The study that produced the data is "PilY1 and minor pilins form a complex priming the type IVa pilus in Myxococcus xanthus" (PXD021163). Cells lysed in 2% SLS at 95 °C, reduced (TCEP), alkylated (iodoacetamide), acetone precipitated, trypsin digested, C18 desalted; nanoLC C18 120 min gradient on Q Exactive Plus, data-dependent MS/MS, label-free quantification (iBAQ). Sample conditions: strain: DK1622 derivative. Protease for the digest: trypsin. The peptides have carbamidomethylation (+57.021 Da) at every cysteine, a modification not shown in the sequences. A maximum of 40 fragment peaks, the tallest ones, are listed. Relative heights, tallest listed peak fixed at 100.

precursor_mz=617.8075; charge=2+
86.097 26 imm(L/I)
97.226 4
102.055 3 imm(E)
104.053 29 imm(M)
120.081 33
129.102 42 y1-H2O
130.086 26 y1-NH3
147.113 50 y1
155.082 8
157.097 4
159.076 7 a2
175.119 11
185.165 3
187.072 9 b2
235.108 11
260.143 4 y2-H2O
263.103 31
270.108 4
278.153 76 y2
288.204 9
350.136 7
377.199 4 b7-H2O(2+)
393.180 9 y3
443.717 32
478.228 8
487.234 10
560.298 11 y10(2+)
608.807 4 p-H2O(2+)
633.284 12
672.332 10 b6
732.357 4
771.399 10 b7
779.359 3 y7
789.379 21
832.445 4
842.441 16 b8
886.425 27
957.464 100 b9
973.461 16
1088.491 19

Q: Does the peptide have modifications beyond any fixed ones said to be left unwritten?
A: None to report.

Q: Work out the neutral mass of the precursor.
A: Using (m/z − 1.00728) × 2, the mass is 1233.600 Da.

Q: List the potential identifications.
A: DALRSEVADMK [99%]